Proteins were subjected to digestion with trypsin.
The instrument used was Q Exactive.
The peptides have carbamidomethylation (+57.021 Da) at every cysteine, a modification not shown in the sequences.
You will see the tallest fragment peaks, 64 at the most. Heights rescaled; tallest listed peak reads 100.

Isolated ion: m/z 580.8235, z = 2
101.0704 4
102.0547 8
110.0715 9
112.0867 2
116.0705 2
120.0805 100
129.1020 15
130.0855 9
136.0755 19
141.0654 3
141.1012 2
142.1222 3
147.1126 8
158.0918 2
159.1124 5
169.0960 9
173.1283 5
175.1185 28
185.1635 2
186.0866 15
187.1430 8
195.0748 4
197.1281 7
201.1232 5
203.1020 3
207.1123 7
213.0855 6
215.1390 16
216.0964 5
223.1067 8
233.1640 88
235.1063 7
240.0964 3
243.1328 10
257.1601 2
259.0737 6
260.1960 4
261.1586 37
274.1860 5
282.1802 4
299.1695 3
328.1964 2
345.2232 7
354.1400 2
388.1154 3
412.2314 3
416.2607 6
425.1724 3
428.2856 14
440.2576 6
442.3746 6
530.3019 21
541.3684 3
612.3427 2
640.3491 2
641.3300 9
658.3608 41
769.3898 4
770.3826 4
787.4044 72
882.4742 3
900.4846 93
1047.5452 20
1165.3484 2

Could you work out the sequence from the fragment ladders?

The 2+ precursor at m/z 580.8235 corresponds to a neutral mass of 1159.632 Da.

y-ion ladder, read starting at the C-terminus, from H2O plus a proton (19.018):
y1 175.1185: +156.1007 = R
y2 274.1860: +99.0675 = V
y3 345.2232: +71.0372 = A
y4 416.2607: +71.0375 = A
y5 530.3019: +114.0412 = N
y6 658.3608: +128.0589 = Q
y7 787.4044: +129.0436 = E
y8 900.4846: +113.0802 = L/I
y9 1047.5452: +147.0606 = F
How far from the last y ion to MH+? 113.09 = L/I

This spectrum was matched to LFLEQNAAVR, which has a computed mass of 1159.635 Da. The mass differences alone cannot distinguish L from I.

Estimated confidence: high, 99%
Labelled peaks: 175.12 [y1], 274.19 [y2], 345.22 [y3], 416.26 [y4], 530.30 [y5], 658.36 [y6], 787.40 [y7], 900.48 [y8], 1047.55 [y9], 261.16 [b2], 158.09 [y1-NH3], 257.16 [y2-NH3], 328.20 [y3-NH3], 641.33 [y6-NH3], 769.39 [y7-H2O], 770.38 [y7-NH3], 882.47 [y8-H2O], 233.16 [a2], 186.09 [internal NA], 215.14 [internal LE-CO], 243.13 [internal LE], 101.07 [Imm-Q], 102.05 [Imm-E], 112.09 [Imm-R-NH3], 120.08 [Imm-F]